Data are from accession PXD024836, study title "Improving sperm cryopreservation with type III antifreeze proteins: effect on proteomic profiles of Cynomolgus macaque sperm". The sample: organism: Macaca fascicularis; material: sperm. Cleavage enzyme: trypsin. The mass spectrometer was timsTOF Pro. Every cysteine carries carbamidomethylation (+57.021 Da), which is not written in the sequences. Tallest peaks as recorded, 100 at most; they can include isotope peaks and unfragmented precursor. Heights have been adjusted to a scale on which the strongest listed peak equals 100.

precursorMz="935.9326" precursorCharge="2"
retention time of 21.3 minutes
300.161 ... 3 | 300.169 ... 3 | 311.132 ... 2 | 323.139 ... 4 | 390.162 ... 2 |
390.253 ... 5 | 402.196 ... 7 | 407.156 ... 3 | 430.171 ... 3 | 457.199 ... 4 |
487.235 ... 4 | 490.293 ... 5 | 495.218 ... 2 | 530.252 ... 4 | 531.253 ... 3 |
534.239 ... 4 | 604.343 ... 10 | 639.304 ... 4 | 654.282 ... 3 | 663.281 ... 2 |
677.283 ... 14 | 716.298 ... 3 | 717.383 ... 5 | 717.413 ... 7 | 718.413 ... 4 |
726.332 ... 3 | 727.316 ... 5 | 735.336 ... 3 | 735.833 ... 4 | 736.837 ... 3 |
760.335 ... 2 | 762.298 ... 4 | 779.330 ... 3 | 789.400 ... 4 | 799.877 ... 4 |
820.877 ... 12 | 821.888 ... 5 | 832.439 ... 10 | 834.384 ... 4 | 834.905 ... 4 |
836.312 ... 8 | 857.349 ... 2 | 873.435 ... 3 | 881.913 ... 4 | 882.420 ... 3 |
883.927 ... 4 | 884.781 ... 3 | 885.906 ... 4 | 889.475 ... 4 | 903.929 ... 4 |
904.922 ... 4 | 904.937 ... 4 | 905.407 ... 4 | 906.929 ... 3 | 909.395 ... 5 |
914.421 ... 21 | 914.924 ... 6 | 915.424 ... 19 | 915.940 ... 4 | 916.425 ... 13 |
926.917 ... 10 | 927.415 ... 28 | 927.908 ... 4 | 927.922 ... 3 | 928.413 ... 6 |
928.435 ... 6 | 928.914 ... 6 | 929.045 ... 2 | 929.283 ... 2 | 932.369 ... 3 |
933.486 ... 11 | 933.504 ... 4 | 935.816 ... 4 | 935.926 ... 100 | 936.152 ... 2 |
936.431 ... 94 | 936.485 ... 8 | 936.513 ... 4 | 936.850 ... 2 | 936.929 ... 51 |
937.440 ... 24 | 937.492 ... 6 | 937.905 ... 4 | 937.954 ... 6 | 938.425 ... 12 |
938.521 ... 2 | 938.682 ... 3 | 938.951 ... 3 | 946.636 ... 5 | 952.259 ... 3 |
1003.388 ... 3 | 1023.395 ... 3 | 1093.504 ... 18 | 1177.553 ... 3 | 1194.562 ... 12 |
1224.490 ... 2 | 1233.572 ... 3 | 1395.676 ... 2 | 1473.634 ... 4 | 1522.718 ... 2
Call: TEK[+43.0058]QM[+15.9949]TCTDINTLTR
Confidence: good
Could also be: -
Formula: C73H127N23O30S2
Error: -2.9 ppm
Cleavages seen: 10 of 14
Order not shown by the fragments: T1-E2, T12-R15
What each peak is:
* 402.196 = b3
* 490.293 = y4
* 530.252 = b4
* 531.253 = b4 isotope
* 604.343 = y5
* 677.283 = b5
* 717.413 = y6
* 718.413 = y6 isotope
* 726.332 = y12-H2O++
* 735.336 = y12++
* 735.833 = y12++ isotope
* 760.335 = b6-H2O
* 820.877 = y13++
* 832.439 = y7
* 903.929 = parent-CH4SO++
* 926.917 = parent-H2O++
* 927.415 = parent-NH3++
* 927.922 = parent-NH3++ isotope
* 933.504 = y8
* 935.926 = parent++
* 936.431 = parent++ isotope
* 1093.504 = y9
* 1177.553 = y10-NH3
* 1194.562 = y10